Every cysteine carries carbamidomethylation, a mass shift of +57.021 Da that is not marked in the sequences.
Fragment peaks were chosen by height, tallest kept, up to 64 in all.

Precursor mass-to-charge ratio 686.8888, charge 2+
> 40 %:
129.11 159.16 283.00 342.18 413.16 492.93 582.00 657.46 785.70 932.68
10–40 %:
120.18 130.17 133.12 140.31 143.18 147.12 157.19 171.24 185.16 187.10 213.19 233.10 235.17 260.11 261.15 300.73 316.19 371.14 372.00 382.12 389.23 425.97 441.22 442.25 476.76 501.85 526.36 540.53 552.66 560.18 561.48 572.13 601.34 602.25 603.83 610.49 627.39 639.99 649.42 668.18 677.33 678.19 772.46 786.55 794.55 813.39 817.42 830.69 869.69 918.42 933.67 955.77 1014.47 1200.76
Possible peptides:
1. (pyro)-QVMVFKPSNVLK, 99%
Modified residues: cyclisation to pyroglutamate on the N-terminus
Calculated mass: 1371.7584 Da
Precursor mass error: +3.4 ppm
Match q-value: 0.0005
Precursor neutral mass: 1371.763 Da
Residues whose order the peaks leave open: Q1-V2, S8-N9
Identified fragments: {"y6": 657.46, "y8": 932.68, "y1-H2O": 129.11, "b3": 342.18, "a4": 413.16, "y10++": 582.00, "y7": 785.70, "y2": 260.11, "b4": 441.22, "b9": 1014.47, "y5 or a5": 560.18, "y1": 147.12, "imm. F": 120.18, "p-H2O++": 678.19, "y8 13C": 933.67, "y7 13C": 786.55, "b7": 813.39}

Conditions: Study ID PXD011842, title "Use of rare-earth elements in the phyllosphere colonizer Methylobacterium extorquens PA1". The sample originates from Methylorubrum extorquens PA1. Conditions of this sample: strain: PA1; material: bacterial cells; setting: in planta (Arabidopsis thaliana phyllosphere). For digestion, trypsin was used. Fragmentation was carried out by HCD, with Orbitrap Fusion as the instrument. The fragment scans are low resolution (about ±0.5 m/z).